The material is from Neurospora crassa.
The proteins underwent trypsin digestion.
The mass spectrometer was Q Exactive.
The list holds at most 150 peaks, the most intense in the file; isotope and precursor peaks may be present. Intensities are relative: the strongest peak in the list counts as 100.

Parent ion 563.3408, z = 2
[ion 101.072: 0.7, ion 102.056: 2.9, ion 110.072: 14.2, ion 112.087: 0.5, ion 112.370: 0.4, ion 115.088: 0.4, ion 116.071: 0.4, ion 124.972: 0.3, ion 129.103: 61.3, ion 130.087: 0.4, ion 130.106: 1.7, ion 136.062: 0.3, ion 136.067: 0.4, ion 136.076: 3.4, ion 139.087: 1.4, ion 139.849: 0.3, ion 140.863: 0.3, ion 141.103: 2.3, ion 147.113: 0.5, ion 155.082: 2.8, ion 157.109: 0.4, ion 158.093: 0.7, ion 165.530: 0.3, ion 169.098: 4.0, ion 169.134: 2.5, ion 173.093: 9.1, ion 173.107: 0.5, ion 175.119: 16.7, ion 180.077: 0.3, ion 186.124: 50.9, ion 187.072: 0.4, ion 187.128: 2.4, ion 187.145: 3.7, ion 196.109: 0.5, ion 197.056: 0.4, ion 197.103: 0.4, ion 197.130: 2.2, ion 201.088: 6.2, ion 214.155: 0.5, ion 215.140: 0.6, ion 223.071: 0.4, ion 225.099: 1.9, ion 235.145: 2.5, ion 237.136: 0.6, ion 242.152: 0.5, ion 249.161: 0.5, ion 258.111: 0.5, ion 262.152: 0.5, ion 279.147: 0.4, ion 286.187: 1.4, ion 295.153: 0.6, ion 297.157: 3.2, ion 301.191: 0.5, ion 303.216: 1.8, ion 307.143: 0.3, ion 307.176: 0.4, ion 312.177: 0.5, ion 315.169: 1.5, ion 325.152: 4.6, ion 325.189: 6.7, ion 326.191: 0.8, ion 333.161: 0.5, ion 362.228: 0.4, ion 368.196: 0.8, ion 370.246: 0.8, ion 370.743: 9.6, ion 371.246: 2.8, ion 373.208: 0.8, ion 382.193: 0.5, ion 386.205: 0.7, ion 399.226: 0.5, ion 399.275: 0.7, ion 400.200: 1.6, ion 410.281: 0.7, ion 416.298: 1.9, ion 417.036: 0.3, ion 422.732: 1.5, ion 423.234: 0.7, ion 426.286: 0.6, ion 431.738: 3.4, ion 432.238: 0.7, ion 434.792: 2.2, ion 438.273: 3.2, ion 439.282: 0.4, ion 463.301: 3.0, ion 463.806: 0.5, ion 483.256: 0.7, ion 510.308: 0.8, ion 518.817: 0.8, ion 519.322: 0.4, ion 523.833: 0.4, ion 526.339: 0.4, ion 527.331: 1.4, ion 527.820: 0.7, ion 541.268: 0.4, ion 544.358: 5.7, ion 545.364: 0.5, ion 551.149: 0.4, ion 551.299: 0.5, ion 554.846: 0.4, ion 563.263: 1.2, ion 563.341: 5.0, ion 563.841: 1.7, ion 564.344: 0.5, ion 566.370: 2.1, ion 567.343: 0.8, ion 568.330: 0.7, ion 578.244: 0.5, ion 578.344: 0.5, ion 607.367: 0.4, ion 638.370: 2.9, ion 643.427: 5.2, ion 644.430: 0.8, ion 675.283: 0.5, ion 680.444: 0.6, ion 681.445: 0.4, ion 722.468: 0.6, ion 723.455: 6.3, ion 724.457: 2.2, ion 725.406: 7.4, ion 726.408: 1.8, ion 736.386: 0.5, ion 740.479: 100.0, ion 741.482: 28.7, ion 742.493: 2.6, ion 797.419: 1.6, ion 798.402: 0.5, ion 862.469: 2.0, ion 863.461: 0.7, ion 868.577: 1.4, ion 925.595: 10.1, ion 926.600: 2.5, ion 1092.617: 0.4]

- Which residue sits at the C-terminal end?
  Arginine [R].

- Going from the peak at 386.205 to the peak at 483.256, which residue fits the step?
  gap=97.051; residue=proline (P); residue mass=97.053

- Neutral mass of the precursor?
  Subtract 1.00728 from the m/z and multiply the result by 2: 1124.667 Da.

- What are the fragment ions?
  * 740.479 = y(6)+
* 186.124 = internal-GK
* 741.482 = y(6)+ isotope
* 175.119 = y(1)+
* 925.595 = y(8)+
* 370.743 = y(6)++
* 173.093 = a(2)+
* 325.189 = internal-PVQ
* 723.455 = y(6)-NH3+
* 201.088 = b(2)+
* 544.358 = y(4)+
* 643.427 = y(5)+
* 563.341 = p++
* 297.157 = internal-EGK-H2O
* 438.273 = internal-PVQL
* 463.301 = y(8)++
* 102.056 = imm. E
* 371.246 = y(6)++ isotope
* 169.134 = internal-PV-CO
* 926.600 = y(8)+ isotope
* 187.128 = internal-GK isotope
* 434.792 = y(7)++
* 197.130 = internal-PV
* 724.457 = y(6)-NH3+ isotope
* 566.370 = internal-PVQLK
* 416.298 = y(3)+
* 303.216 = y(2)+
* 563.841 = p++ isotope
* 315.169 = internal-EGK
* 868.577 = y(7)+
* 286.187 = y(2)-NH3+
* 527.331 = y(4)-NH3+
* 370.246 = internal-QLK
* 644.430 = y(5)+ isotope
* 368.196 = b(4)-H2O+
* 518.817 = y(9)-H2O++
* 326.191 = internal-PVQ isotope
* 158.093 = y(1)-NH3+
* 483.256 = b(5)+
* 101.072 = imm. Q
* 399.275 = y(3)-NH3+
* 527.820 = y(9)++
* 386.205 = b(4)+
* 545.364 = y(4)+ isotope
* 463.806 = y(8)++ isotope
* 112.087 = imm. R-NH3
* 564.344 = p++ 2nd isotope
* 258.111 = b(3)+
* 214.155 = internal-QL-CO
* 242.152 = internal-QL
* 157.109 = y(1)-H2O+
* 519.322 = y(9)-H2O++ isotope
* 362.228 = y(6)-NH3++
* 187.072 = internal-EG

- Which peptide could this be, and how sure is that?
  1. AEGKPVQLKR (0.99)

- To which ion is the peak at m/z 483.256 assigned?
  The signal at m/z 483.256 is annotated b(5)+: the first 5 residues (AEGKP), charge 1+.

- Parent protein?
  Ribosomal protein Srp1 (NCU01948, Q7SDY8), residues 121 to 130.